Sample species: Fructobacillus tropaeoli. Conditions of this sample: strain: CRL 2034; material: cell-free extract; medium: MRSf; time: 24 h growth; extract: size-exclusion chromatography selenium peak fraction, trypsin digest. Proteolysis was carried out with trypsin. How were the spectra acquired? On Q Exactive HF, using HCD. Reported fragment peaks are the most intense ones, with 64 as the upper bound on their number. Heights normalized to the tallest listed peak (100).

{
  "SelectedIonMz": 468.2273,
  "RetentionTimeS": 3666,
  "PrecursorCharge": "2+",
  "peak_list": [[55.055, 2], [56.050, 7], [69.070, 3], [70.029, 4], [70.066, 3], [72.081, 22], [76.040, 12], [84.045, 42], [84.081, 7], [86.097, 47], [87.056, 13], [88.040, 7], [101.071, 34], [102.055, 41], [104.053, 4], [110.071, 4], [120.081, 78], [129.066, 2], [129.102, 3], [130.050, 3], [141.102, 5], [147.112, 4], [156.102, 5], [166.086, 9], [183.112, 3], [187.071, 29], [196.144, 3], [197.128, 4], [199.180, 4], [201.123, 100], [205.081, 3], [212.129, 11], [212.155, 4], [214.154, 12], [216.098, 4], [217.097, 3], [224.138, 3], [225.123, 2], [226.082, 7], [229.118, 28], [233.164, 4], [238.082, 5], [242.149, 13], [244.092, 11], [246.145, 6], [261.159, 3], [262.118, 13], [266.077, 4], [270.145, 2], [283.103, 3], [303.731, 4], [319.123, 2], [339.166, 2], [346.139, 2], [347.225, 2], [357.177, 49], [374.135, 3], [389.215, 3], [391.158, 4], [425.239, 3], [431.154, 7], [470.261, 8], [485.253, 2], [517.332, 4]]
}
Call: DIQIFNEG
Estimated probability: 95%
Not ruled out: none found
Precursor mass error: +0.5 ppm; Matched intensity: 77%; Bond coverage: 6 of 7; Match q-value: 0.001; Source protein: Large ribosomal subunit protein uL23 (rplW, A0A3F3HBM4); Protein positions: 88-95; Species: Fructobacillus tropaeoli; Precursor neutral mass: 934.440 Da
Explained peaks:
- 201.123: a2
- 120.081: imm F
- 357.177: b3
- 86.097: imm L/I
- 84.045: imm E-H2O
- 102.055: imm E
- 101.071: imm Q
- 187.071: y2-H2O
- 229.118: b2
- 242.149: IQ internal
- 87.056: imm N
- 262.118: FN internal
- 214.154: IQ-CO internal
- 76.040: y1
- 244.092: NE internal
- 470.261: b4
- 226.082: NE-H2O internal
- 88.040: a1
- 233.164: IF-CO internal
- 391.158: FNE internal
- 216.098: NE-CO internal
- 205.081: y2
- 389.215: QIF internal
- 261.159: IF internal
- 339.166: b3-H2O
- 319.123: y3